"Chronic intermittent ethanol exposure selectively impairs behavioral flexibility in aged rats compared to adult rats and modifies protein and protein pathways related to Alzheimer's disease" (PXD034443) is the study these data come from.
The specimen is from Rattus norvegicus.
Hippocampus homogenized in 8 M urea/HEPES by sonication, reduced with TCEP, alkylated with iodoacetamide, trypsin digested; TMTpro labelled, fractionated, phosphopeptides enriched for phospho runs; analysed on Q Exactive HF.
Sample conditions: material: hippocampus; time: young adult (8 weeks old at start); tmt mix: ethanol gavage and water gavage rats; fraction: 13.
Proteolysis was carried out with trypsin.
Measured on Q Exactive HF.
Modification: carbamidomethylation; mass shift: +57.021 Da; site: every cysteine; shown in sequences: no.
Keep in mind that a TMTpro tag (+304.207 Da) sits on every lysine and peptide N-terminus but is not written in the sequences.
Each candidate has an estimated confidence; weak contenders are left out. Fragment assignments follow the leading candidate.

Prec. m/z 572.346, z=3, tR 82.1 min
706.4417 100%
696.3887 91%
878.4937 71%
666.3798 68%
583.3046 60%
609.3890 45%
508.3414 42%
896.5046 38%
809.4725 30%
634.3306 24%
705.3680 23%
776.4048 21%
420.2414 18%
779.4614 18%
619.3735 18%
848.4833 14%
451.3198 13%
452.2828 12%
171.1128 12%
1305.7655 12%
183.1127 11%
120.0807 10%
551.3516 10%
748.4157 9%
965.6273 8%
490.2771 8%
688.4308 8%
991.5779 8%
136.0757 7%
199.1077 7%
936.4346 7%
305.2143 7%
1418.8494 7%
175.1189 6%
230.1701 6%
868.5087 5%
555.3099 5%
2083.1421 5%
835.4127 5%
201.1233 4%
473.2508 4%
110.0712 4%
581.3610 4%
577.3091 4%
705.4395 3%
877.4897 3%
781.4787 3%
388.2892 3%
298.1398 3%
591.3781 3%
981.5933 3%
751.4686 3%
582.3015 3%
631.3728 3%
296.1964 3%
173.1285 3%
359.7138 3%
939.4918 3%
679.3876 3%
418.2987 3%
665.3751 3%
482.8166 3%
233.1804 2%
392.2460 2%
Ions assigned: 451.32: y1, 508.34: y2, 609.39: y3, 706.44: y4, 420.24: b1, 583.30: b2, 696.39: b3, 809.47: b4, 896.50: b5, 591.38: y3-H2O, 296.20: y3-H2O++, 688.43: y4-H2O, 878.49: b5-H2O, 991.58: b6-H2O, 392.25: a1, 555.31: a2, 781.48: a4, 868.51: a5, 171.11: internal PT-CO, 173.13: internal LS-CO, 183.11: internal LS-H2O, 199.11: internal PT, 201.12: internal LS, 136.08: imm Y, 305.21: cleaved tag
Putative peptide: DYLLSLPTGK 99%
Bonds covered: 9 of 9; Species: Rattus norvegicus; Precursor neutral mass: 1714.016 Da